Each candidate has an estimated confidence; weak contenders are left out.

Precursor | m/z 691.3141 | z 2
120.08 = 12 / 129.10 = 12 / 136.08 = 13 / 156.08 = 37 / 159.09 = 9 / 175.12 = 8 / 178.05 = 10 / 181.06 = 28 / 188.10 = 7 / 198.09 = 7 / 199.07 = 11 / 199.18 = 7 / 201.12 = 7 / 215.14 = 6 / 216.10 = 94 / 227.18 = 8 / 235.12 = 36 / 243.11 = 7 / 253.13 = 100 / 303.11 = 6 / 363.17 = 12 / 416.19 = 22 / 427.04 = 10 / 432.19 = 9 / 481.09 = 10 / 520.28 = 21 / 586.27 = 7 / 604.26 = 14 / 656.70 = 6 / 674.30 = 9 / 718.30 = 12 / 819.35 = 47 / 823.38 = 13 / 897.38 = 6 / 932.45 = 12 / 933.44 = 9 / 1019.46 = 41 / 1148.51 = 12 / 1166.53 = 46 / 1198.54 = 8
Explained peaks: 156.08 = y(1) +H; 253.13 = y(2) +P; 416.19 = y(3) +Y; 604.26 = y(5) +GM; 718.30 = y(6) +N; 819.35 = y(7) +T; 1019.46 = y(9) +SL; 1166.53 = y(10) +F; 216.10 = b(2) +SQ; 363.17 = b(3) +F; 235.12 = y(2)-H2O; 1148.51 = y(10)-H2O; 198.09 = b(2)-H2O; 199.07 = b(2)-NH3; 432.19 = b(4)-H2O; 188.10 = a(2); 201.12 = SL internal; 215.14 = LT internal; 303.11 = NGM internal; 120.08 = immonium F; 136.08 = immonium Y
Plausible peptides:
1. SQFSLTNGMYPH 0.99
PTMs: none | Chemical formula: C61H88N16O19S | Calculated mass: 1380.6132 Da | Mass error: +0.3 ppm | Intensity explained: 73% | Bonds covered: 8 of 11 | Species: Mus musculus | Precursor neutral mass: 1380.614 Da

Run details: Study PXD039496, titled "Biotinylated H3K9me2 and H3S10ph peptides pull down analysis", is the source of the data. The sample was sourced from Mus musculus. enzyme=trypsin. For these measurements the instrument was Orbitrap Fusion Lumos. Processing: isotope clusters collapsed and converted to charge 1; other peaks left as measured.